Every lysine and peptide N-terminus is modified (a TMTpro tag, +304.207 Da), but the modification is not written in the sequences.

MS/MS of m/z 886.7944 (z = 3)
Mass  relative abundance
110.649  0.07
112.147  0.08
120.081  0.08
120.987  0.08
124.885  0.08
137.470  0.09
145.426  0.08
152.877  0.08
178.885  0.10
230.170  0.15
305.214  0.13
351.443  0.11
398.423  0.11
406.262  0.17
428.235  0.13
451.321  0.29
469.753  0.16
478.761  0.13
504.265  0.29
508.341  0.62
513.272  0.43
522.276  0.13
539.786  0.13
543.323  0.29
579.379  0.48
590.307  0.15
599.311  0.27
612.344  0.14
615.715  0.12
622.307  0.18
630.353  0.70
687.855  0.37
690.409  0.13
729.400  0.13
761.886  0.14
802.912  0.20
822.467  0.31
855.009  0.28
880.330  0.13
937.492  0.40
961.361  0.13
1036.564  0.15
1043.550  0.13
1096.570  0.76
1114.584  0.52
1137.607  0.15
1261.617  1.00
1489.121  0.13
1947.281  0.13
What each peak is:
| m/z | ion |
|---|---|
| 451.32 | y1 +K |
| 508.34 | y2 +G |
| 579.38 | y3 +A |
| 822.47 | y5 +NE |
| 937.49 | y6 +D |
| 1036.56 | y7 +V |
| 1137.61 | y8 +T |
| 406.26 | b1 +T |
| 543.32 | b2 +H |
| 630.35 | b3 +S |
| 428.24 | b5^2+ +PQ |
| 478.76 | b6^2+ +T |
| 1043.55 | b7 +S |
| 522.28 | b7^2+ |
| 1114.58 | b8 +A |
| 1261.62 | b9 +M(+15.99) |
| 687.86 | b10^2+ +L |
| 690.41 | y4-H2O |
| 612.34 | b3-H2O |
| 469.75 | b6-H2O^2+ |
| 513.27 | b7-H2O^2+ |
| 1096.57 | b8-H2O |
| 622.31 | b9-H2O^2+ |
| 802.91 | b12-H2O^2+ |
| 120.08 | imm F |
| 305.21 | cleaved tag |
Candidate peptides:
- THSPQTSAM(+15.99)LFTVDNEAGK	99%
Modified residues: oxidation on M9
Monoisotopic mass: 2657.3616 Da
Cleavages seen: 16 of 18
Taxon: Mus musculus

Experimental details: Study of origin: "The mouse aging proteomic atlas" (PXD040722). Biological source: Mus musculus. Experimental condition: strain: C57BL/6J; genotype: wild type; mixed in run: ages 6, 15, 24 and 30 months. Enzyme used for proteolysis: trypsin. Measurements were performed with Orbitrap Fusion Lumos as the instrument.